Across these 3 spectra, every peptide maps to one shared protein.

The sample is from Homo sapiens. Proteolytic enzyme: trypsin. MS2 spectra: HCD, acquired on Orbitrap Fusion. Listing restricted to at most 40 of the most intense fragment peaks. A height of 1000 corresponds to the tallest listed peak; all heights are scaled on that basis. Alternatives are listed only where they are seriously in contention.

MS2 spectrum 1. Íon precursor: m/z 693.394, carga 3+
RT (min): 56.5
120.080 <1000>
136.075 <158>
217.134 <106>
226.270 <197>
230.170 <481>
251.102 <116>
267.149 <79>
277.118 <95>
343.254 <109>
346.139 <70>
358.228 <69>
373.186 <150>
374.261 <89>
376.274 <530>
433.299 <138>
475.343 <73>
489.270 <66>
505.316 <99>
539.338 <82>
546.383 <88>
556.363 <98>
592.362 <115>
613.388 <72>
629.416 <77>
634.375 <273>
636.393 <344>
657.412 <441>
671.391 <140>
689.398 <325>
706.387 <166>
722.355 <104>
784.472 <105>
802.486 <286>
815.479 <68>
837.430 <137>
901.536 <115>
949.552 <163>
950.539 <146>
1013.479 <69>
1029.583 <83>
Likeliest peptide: (+229.16)-IVNTPFQVLMNSEK(+229.16)
Confidence: almost certain
Not ruled out: none in contention
Fragment ions:
m/z 120.080: Imm-F
m/z 230.170: cleaved tag
m/z 343.254: b1
m/z 373.186: int(PFQ)
m/z 376.274: y1
m/z 505.316: y2
m/z 539.338: b3-NH3
m/z 556.363: b3
m/z 629.416: a4
m/z 657.412: b4
m/z 706.387: y4
m/z 837.430: y5
m/z 901.536: b6
m/z 1029.583: b7

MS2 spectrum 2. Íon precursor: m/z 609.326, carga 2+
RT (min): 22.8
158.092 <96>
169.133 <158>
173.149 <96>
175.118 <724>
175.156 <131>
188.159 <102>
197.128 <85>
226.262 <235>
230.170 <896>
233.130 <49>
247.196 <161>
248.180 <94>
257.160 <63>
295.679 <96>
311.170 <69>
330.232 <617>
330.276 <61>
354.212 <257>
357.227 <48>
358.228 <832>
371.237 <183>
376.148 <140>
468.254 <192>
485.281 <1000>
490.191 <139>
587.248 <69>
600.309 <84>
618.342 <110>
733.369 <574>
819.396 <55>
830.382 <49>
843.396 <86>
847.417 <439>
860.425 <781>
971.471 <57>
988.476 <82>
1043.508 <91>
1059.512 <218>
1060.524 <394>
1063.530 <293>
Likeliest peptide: (+229.16)-QPYDNPVR
Confidence: almost certain
Not ruled out: none in contention
Fragment ions:
m/z 158.092: y1-NH3
m/z 169.133: int(PV-CO)
m/z 175.118: y1
m/z 197.128: int(PV)
m/z 230.170: cleaved tag
m/z 257.160: y2-NH3
m/z 311.170: int(NPV)
m/z 330.232: a1
m/z 354.212: y3-NH3
m/z 358.228: b1
m/z 371.237: y3
m/z 376.148: int(PYD)
m/z 468.254: y4-NH3
m/z 485.281: y4
m/z 490.191: int(PYDN)
m/z 587.248: int(PYDNP)
m/z 600.309: y5
m/z 618.342: b3
m/z 733.369: b4
m/z 830.382: b5-NH3
m/z 843.396: y7-NH3
m/z 847.417: b5
m/z 860.425: y7

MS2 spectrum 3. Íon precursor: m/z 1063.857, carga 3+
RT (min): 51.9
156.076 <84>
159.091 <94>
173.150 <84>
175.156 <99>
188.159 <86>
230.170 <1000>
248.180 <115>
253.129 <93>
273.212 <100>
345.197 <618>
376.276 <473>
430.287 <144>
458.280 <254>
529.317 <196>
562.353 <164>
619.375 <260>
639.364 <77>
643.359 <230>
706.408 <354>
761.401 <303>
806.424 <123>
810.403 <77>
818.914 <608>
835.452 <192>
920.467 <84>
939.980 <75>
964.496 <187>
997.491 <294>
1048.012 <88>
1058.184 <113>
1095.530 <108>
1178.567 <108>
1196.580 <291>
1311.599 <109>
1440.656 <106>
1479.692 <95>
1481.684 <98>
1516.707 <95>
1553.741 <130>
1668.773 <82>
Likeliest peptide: (+229.16)-DIANYNK(+229.16)EDDIEDTMEESGWK(+229.16)
Confidence: almost certain
Not ruled out: none in contention
Fragment ions:
m/z 159.091: Imm-W
m/z 230.170: cleaved tag
m/z 345.197: b1
m/z 376.276: y1
m/z 430.287: a2
m/z 458.280: b2
m/z 529.317: b3
m/z 562.353: y2
m/z 619.375: y3
m/z 639.364: b7²⁺
m/z 643.359: b4
m/z 706.408: y4
m/z 761.401: b9²⁺
m/z 806.424: b5
m/z 810.403: b10-NH3²⁺
m/z 818.914: b10²⁺
m/z 835.452: y5
m/z 920.467: b6
m/z 939.980: b12²⁺
m/z 964.496: y6
m/z 997.491: b13²⁺
m/z 1048.012: b14²⁺
m/z 1058.184: p-NH3³⁺
m/z 1095.530: y7
m/z 1178.567: y8-H2O
m/z 1196.580: y8
m/z 1311.599: y9
m/z 1440.656: y10
m/z 1553.741: y11
m/z 1668.773: y12

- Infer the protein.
  Transmembrane 9 superfamily member 4 (TM9SF4, Q92544).

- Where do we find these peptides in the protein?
  IVNTPFQVLMNSEK (85-98), DIANYNKEDDIEDTMEESGWK (308-328), QPYDNPVR (475-482).

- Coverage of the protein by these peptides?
  Out of 642 residues, 43; that is 7%.